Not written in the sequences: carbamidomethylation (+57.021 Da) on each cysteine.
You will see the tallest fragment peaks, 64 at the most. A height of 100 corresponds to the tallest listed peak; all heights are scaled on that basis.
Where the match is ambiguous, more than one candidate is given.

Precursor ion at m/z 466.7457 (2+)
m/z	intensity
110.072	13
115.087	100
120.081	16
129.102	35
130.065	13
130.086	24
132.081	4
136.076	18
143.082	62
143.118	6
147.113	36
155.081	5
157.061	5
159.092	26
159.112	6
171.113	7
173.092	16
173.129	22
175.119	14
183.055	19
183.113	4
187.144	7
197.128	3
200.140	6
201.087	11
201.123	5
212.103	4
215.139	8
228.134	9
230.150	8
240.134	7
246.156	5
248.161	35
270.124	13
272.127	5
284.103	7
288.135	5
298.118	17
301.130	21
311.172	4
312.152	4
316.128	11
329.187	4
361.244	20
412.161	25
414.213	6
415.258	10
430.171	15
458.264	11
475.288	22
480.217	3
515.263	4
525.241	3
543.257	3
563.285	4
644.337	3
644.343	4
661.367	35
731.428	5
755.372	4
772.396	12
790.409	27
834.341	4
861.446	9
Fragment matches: {"115.087": "a2", "143.082": "b2", "147.113": "y1", "248.161": "y2", "661.367": "y5", "129.102": "y1-H2O", "790.409": "y6", "159.092": "imm(W)", "412.161": "int EWN-H2O", "130.086": "y1-NH3", "475.288": "y4", "301.130": "int WN", "361.244": "y3", "298.118": "int EW-H2O", "173.092": "int AE-CO", "430.171": "int EWN", "772.396": "y6-H2O", "316.128": "int EW", "458.264": "y4-NH3", "201.087": "int AE", "861.446": "y7", "228.134": "int NL", "215.139": "int LT", "230.150": "y2-H2O", "187.144": "int LT-CO", "200.140": "int NL-CO", "414.213": "int WNL", "288.135": "int EW-CO", "272.127": "b3", "644.343": "y5-NH3", "515.263": "int WNLT", "197.128": "int LT-H2O", "543.257": "int EWNL"}
Assignment: AAEWNLTK
Estimated confidence: 0.99
Formula: C42H65N11O13; Calculated monoisotopic mass: 931.4763 Da; Error: +0.6 ppm; Bond coverage: 7 of 7; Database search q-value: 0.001; Observed mass: 931.477 Da

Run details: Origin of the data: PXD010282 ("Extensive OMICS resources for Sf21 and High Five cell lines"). The study covers Spodoptera frugiperda and Trichoplusia ni. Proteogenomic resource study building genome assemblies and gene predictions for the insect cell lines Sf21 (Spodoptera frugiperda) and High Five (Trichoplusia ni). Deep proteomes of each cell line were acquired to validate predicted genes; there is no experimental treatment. Sample details: strain: Sf21; material: cells; extract: tryptic peptides, high pH reversed-phase prefractionated; method: MaxQuant Andromeda peak list, HCD FTMS. Proteins were cut into peptides with trypsin. Where isotope peaks gave a fragment's charge, it was converted to its singly charged m/z.